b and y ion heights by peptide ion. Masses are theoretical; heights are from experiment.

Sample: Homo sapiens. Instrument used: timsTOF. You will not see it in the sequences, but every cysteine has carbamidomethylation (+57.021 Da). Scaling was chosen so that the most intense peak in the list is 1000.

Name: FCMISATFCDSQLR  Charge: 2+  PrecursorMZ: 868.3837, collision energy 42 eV
MZ 308.106 INT 1000 "b2"
MZ 416.262 INT 393 "y3"
MZ 439.147 INT 724 "b3"
MZ 503.294 INT 260 "y4"
MZ 552.231 INT 310 "b4"
MZ 618.321 INT 159 "y5"
MZ 639.263 INT 280 "b5"
MZ 710.300 INT 205 "b6"
MZ 778.351 INT 473 "y6"
MZ 811.348 INT 38 "b7"
MZ 925.420 INT 255 "y7"
MZ 1026.467 INT 481 "y8"
MZ 1097.504 INT 276 "y9"
MZ 1184.536 INT 435 "y10"
MZ 1297.620 INT 159 "y11"
MZ 1428.661 INT 251 "y12"

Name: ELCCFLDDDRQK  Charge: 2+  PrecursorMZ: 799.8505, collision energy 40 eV
MZ 403.165 INT 649 "b3"
MZ 431.272 INT 1000 "y3"
MZ 546.299 INT 402 "y4"
MZ 661.326 INT 381 "y5"
MZ 710.264 INT 763 "b5"
MZ 776.353 INT 773 "y6"
MZ 823.348 INT 103 "b6"
MZ 889.437 INT 536 "y7"
MZ 1036.506 INT 113 "y8"
MZ 1196.536 INT 392 "y9"
MZ 1356.567 INT 526 "y10"

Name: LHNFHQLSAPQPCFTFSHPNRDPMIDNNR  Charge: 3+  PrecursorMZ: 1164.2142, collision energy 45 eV
MZ 251.150 INT 1000 "b2"
MZ 365.193 INT 652 "b3"
MZ 403.205 INT 432 "y3"
MZ 649.320 INT 280 "b5"
MZ 671.320 INT 559 "y11²⁺"
MZ 777.379 INT 559 "b6"
MZ 859.409 INT 449 "y7"
MZ 1048.532 INT 237 "b9"

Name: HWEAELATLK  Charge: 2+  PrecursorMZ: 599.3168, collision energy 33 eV
MZ 260.197 INT 646 "y2"
MZ 324.146 INT 552 "b2"
MZ 432.282 INT 510 "y4"
MZ 453.188 INT 781 "b3"
MZ 524.225 INT 1000 "b4"
MZ 545.366 INT 500 "y5"
MZ 653.268 INT 573 "b5"
MZ 745.445 INT 375 "y7"
MZ 766.352 INT 698 "b6"
MZ 837.389 INT 542 "b7"
MZ 874.488 INT 812 "y8"
MZ 938.437 INT 344 "b8"
MZ 1051.521 INT 406 "b9"
MZ 1060.567 INT 94 "y9"

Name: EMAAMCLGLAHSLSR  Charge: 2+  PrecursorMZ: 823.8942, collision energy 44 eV
MZ 261.090 INT 279 "b2"
MZ 262.151 INT 136 "y2"
MZ 332.127 INT 308 "b3"
MZ 375.235 INT 242 "y3"
MZ 403.165 INT 171 "b4"
MZ 462.267 INT 471 "y4"
MZ 534.205 INT 106 "b5"
MZ 599.326 INT 202 "y5"
MZ 670.363 INT 294 "y6"
MZ 694.236 INT 71 "b6"
MZ 783.447 INT 228 "y7"
MZ 807.320 INT 97 "b7"
MZ 840.469 INT 1000 "y8"
MZ 864.341 INT 103 "b8"
MZ 953.553 INT 205 "y9"
MZ 977.425 INT 79 "b9"
MZ 1048.462 INT 105 "b10"
MZ 1113.583 INT 173 "y10"
MZ 1185.521 INT 85 "b11"
MZ 1244.624 INT 105 "y11"
MZ 1315.661 INT 62 "y12"
MZ 1386.698 INT 40 "y13"

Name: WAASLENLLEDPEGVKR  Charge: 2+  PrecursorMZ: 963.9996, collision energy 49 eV
MZ 329.161 INT 163 "b3"
MZ 416.193 INT 459 "b4"
MZ 459.304 INT 244 "y4"
MZ 529.277 INT 333 "b5"
MZ 588.346 INT 570 "y5"
MZ 658.320 INT 481 "b6"
MZ 685.399 INT 1000 "y6"
MZ 772.362 INT 489 "b7"
MZ 800.426 INT 170 "y7"
MZ 885.446 INT 993 "b8"
MZ 929.469 INT 415 "y8"
MZ 1042.553 INT 244 "y9"
MZ 1127.573 INT 230 "b10"
MZ 1155.637 INT 682 "y10"
MZ 1242.600 INT 281 "b11"
MZ 1269.680 INT 148 "y11"
MZ 1398.722 INT 348 "y12"
MZ 1598.838 INT 133 "y14"

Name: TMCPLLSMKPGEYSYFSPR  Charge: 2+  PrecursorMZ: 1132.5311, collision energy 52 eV
MZ 272.172 INT 1000 "y2"
MZ 490.179 INT 633 "b4"
MZ 603.263 INT 300 "b5"
MZ 919.431 INT 411 "y7"
MZ 1202.548 INT 500 "y10"
MZ 1330.643 INT 122 "y11"

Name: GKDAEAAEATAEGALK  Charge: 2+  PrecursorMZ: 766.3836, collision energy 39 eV
MZ 301.151 INT 970 "b3"
MZ 372.188 INT 838 "b4"
MZ 588.335 INT 495 "y6"
MZ 643.305 INT 980 "b7"
MZ 689.383 INT 515 "y7"
MZ 772.347 INT 525 "b8"
MZ 889.463 INT 748 "y9"
MZ 1031.537 INT 1000 "y11"
MZ 1346.643 INT 434 "y14"

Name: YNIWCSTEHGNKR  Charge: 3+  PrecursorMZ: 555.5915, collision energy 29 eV
MZ 278.114 INT 758 "b2"
MZ 391.198 INT 118 "b3"
MZ 464.733 INT 276 "y8²⁺"
MZ 474.278 INT 455 "y4"
MZ 544.749 INT 1000 "y9²⁺"
MZ 611.337 INT 217 "y5"
MZ 637.788 INT 328 "y10²⁺"
MZ 694.330 INT 582 "y11²⁺"
MZ 740.380 INT 115 "y6"
MZ 751.352 INT 337 "y12²⁺"
MZ 841.427 INT 167 "y7"
MZ 928.460 INT 288 "y8"
MZ 1088.490 INT 297 "y9"
MZ 1274.569 INT 241 "y10"

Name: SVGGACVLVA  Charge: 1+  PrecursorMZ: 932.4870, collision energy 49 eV
MZ 372.188 INT 282 "b5"
MZ 401.276 INT 442 "y4"
MZ 532.218 INT 528 "b6"
MZ 561.307 INT 264 "y5"
MZ 631.287 INT 436 "b7"
MZ 744.371 INT 1000 "b8"
MZ 746.387 INT 221 "y8"
MZ 843.439 INT 528 "b9"
MZ 845.455 INT 135 "y9"

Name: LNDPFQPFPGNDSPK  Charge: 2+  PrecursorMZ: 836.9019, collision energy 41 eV
MZ 343.161 INT 622 "b3"
MZ 617.289 INT 76 "y6"
MZ 714.342 INT 1000 "y7"
MZ 715.341 INT 605 "b6"
MZ 861.410 INT 227 "y8"
MZ 958.463 INT 647 "y9"
MZ 959.462 INT 588 "b8"
MZ 1086.521 INT 496 "y10"
MZ 1227.579 INT 504 "b11"

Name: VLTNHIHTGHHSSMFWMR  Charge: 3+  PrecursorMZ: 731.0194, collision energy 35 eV
MZ 314.207 INT 875 "b3"
MZ 541.239 INT 885 "y8²⁺"
MZ 555.794 INT 438 "b10²⁺"
MZ 565.309 INT 250 "b5"
MZ 624.323 INT 750 "b11²⁺"
MZ 688.803 INT 573 "y11²⁺"
MZ 757.332 INT 854 "y12²⁺"
MZ 813.874 INT 479 "y13²⁺"
MZ 857.380 INT 354 "y6"
MZ 916.500 INT 1000 "b8"
MZ 939.425 INT 615 "y15²⁺"
MZ 944.412 INT 833 "y7"
MZ 973.521 INT 625 "b9"
MZ 1081.471 INT 688 "y8"
MZ 1110.580 INT 792 "b10"